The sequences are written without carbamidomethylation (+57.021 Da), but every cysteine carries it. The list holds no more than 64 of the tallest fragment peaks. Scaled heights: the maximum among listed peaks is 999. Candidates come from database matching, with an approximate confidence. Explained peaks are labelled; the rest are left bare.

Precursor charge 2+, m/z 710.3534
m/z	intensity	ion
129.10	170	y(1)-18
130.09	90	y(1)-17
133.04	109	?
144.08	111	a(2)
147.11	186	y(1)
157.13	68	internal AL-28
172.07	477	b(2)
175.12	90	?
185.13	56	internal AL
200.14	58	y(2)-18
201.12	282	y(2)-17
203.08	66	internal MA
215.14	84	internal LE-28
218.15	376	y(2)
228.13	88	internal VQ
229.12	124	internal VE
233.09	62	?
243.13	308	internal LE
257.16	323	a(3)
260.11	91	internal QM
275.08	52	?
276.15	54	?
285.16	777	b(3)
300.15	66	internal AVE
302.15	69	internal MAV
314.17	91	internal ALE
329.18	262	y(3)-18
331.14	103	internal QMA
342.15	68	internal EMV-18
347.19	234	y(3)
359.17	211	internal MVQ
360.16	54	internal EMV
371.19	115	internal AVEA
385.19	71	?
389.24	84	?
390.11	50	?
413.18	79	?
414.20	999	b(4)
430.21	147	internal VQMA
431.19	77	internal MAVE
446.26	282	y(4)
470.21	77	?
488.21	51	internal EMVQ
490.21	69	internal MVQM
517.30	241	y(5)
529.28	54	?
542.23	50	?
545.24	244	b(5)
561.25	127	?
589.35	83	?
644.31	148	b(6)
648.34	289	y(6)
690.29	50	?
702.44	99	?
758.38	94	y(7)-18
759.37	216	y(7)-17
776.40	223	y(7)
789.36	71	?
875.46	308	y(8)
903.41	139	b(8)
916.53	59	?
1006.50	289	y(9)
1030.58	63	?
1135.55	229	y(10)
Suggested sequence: (carb)-GALEMVQMAVEAK - near certain
Modifications: carbamylation on the N-terminus
Molecular formula: C59H102N16O20S2
Monoisotopic mass: 1418.6898 Da
Precursor error: +1.7 ppm
Explained intensity: 87%
Backbone bonds with an ion: 11 of 12
Organism: Homo sapiens

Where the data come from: Taxon: Homo sapiens. Sample details: clinical group: histologically normal; time: adult; material: CD4+ T cells; extract: basic reversed-phase peptide fractionation; method: basic reversed-phase fractionation, LTQ Orbitrap Elite; fraction: 21. Proteins were subjected to digestion with trypsin. The spectra were recorded with HCD fragmentation.